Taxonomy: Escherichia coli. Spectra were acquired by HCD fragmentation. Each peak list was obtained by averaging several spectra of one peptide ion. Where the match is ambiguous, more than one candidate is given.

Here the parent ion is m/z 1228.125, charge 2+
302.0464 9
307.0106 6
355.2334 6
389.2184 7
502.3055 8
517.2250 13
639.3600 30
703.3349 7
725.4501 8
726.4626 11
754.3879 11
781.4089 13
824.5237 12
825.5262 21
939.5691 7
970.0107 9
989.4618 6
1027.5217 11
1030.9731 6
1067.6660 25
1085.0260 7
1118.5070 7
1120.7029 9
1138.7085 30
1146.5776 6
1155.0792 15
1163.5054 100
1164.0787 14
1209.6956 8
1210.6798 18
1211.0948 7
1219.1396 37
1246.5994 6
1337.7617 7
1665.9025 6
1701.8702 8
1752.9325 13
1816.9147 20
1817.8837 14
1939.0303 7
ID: KSADDSVSAQEKQTLIDHLNQK
Assignment confidence: 0.99
Lower-ranked matches: none found
Modifications: none
Chemical formula: C102H171N31O39
Monoisotopic mass: 2454.2350 Da
Cleavages seen: 14 of 21
Protein: Translation initiation factor IF-2 (infB, P0A705)
Order not fixed by the main ion series: S2-A3, S6-V7, A9-Q10, Q13-I16, N20-Q21
Ions assigned: [(1219.1396, "precursor-18^2"), (639.3600, "y5"), (1816.9147, "b17"), (1155.0792, "b21^2"), (1164.0787, "y21^2"), (517.2250, "b5"), (1752.9325, "y15"), (754.3879, "y6"), (1027.5217, "y18^2"), (970.0107, "y17^2"), (1701.8702, "b16"), (502.3055, "y4"), (703.3349, "b7"), (1118.5070, "b11"), (1939.0303, "y17"), (389.2184, "y3"), (1085.0260, "y19^2"), (1337.7617, "y11"), (989.4618, "b10"), (1665.9025, "y14"), (1246.5994, "b12"), (1146.5776, "b21-17^2")]